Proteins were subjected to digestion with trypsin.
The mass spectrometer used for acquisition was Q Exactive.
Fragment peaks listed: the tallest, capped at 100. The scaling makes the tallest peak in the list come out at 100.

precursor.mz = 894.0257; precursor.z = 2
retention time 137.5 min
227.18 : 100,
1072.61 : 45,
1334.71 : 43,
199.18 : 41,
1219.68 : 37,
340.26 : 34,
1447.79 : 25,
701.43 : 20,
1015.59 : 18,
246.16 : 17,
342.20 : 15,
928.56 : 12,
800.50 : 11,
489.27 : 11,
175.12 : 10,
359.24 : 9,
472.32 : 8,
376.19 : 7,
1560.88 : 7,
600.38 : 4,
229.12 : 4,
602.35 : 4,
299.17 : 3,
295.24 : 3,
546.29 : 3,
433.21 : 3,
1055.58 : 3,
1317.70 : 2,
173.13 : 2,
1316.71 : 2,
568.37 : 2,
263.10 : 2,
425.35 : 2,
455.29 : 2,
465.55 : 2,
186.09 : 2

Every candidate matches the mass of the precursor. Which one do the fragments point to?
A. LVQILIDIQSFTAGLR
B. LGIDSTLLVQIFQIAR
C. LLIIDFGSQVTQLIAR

C, i.e. LLIIDFGSQVTQLIAR.

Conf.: confident, 99%
Assignments: y1 (175.12); a2 (199.18); b2 (227.18); int. ID (229.12); y2 (246.16); int. DF (263.10); b3 (340.26); int. IID (342.20); y3 (359.24); int. IDF (376.19); int. IDFG (433.21); int. LIID (455.29); y4 (472.32); int. IIDF (489.27); b5 (568.37); y5 (600.38); y6 (701.43); y7 (800.50); y8 (928.56); y9 (1015.59); y10-17 (1055.58); y10 (1072.61); y11 (1219.68); y12 (1334.71); y13 (1447.79); y14 (1560.88)